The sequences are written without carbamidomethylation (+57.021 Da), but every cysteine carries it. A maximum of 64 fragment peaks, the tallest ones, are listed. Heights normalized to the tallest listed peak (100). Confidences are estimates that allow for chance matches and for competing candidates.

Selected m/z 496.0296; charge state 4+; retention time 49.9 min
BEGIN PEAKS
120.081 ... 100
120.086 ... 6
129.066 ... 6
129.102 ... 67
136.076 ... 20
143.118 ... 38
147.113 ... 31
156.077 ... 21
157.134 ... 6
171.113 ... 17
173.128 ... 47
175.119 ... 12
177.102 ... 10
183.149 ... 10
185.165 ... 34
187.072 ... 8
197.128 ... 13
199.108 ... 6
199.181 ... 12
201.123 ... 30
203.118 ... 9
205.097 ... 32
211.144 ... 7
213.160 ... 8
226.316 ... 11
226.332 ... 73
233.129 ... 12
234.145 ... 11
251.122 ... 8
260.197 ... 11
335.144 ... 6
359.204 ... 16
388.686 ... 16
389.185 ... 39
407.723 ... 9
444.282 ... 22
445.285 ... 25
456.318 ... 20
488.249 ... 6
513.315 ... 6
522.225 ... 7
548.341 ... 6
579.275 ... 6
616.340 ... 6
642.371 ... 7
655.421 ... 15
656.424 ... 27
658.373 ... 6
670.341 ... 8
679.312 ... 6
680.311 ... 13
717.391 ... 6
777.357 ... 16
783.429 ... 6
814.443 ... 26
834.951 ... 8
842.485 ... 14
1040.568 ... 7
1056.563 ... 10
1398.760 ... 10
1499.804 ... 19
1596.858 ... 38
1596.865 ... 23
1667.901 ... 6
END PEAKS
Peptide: LSLAPTDVKELPTKEPSR
Est. probability: 99%
Formula: C87H149N23O29 | Calculated monoisotopic mass: 1980.0892 Da | Intensity explained: 23%
Annotated peaks: y1 = 175.119; y3 = 359.204; y4 = 488.249; y5 = 616.340; y6 = 717.391; y7 = 814.443; y7²⁺ = 407.723; y9 = 1056.563; y11²⁺ = 642.371; y12 = 1398.760; y13 = 1499.804; y14 = 1596.858; y15 = 1667.901; b2 = 201.123; a2 = 173.128; PTDVKE internal = 670.341

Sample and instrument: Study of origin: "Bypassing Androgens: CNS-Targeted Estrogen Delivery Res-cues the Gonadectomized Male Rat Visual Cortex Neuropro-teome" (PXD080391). Origin (species): Rattus norvegicus. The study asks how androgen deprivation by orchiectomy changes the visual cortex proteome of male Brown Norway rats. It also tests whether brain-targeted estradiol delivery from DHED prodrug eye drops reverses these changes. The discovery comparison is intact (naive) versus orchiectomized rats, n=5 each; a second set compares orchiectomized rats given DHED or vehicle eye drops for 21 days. Conditions of this sample: strain: Brown Norway; material: visual cortex; treatment: orchiectomy. Enzyme: trypsin. The mass spectrometer used for acquisition was Orbitrap Exploris 480.